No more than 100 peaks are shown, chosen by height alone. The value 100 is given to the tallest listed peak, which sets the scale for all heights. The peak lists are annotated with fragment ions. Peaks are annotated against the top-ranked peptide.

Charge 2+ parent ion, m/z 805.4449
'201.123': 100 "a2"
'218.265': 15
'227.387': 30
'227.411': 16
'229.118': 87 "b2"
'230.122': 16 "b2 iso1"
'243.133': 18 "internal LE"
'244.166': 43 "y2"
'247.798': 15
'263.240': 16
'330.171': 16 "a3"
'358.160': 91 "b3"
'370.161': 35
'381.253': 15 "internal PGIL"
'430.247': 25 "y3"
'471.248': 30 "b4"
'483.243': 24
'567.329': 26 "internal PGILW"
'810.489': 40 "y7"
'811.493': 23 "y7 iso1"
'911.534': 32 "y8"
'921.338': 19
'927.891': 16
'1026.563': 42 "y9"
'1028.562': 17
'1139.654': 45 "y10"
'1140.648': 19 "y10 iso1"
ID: DLEILDTPGILWPK, 0.99
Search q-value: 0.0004; Organism: Streptococcus pneumoniae; Residues whose order the peaks leave open: D1-L2, P8-L11, P13-K14

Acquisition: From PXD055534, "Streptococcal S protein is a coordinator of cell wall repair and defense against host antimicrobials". The sample was taken from Streptococcus pneumoniae D39. The study examines how the conserved streptococcal S protein (Ess) coordinates cell wall repair and modification in Streptococcus pneumoniae. Proteins interacting with the S protein were identified by GFP-Trap pull-down of a GFP-Ess fusion strain compared with a strain expressing GFP alone as a negative control, followed by LC-MS/MS. Sample conditions: strain: D39; material: cell lysate; medium: C+Y medium; time: exponential phase (OD600 0.2); extract: GFP-Trap pull-down. The enzyme used for digestion was trypsin. Recorded on Orbitrap Exploris 480.